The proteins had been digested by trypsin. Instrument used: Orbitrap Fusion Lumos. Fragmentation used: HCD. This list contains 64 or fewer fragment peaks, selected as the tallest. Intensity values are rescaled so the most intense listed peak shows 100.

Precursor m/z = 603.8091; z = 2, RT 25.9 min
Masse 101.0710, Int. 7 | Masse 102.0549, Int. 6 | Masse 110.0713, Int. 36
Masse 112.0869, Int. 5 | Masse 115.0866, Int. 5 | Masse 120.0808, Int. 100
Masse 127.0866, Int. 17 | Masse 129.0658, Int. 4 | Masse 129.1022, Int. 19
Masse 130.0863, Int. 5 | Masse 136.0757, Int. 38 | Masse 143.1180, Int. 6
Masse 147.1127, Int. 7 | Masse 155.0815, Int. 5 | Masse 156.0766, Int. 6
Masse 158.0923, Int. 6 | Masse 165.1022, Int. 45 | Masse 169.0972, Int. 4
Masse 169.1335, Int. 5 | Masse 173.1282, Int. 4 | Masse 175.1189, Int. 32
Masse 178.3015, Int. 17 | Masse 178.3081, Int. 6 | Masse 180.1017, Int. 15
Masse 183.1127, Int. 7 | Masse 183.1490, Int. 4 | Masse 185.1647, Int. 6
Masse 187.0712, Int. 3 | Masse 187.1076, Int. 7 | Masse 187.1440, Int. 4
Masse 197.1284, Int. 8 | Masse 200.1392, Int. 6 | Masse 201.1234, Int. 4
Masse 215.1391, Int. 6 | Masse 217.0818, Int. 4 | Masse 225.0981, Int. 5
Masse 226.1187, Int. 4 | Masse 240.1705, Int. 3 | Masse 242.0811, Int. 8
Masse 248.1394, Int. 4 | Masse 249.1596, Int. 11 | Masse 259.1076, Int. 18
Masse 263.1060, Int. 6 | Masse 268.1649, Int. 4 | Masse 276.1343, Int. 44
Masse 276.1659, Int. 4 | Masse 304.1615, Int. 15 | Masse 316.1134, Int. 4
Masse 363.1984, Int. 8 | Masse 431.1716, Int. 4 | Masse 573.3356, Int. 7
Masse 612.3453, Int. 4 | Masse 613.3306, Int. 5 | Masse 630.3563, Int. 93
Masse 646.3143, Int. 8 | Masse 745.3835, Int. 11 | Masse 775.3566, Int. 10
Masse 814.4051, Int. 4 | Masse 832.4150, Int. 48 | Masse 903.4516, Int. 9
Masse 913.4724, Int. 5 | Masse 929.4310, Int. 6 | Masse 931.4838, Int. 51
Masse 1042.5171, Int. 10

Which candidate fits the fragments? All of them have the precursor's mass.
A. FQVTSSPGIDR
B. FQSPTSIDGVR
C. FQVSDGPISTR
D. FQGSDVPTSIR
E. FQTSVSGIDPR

Answer: C (FQVSDGPISTR).

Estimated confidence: 0.99
Matched peaks:
* 175.1189 = y_1
* 276.1659 = y_2
* 363.1984 = y_3
* 573.3356 = y_5
* 630.3563 = y_6
* 745.3835 = y_7
* 832.4150 = y_8
* 931.4838 = y_9
* 276.1343 = b_2
* 158.0923 = y_1-NH3
* 612.3453 = y_6-H2O
* 613.3306 = y_6-NH3
* 814.4051 = y_8-H2O
* 913.4724 = y_9-H2O
* 1042.5171 = y_10-NH3
* 259.1076 = b_2-NH3
* 248.1394 = a_2
* 127.0866 = internal GP-CO
* 155.0815 = internal GP
* 169.0972 = internal VS-H2O
* 173.1282 = internal IS-CO
* 183.1127 = internal IS-H2O
* 187.1076 = internal VS
* 201.1234 = internal IS
* 268.1649 = internal GPI
* 101.0710 = immonium Q
* 112.0869 = immonium R-NH3
* 120.0808 = immonium F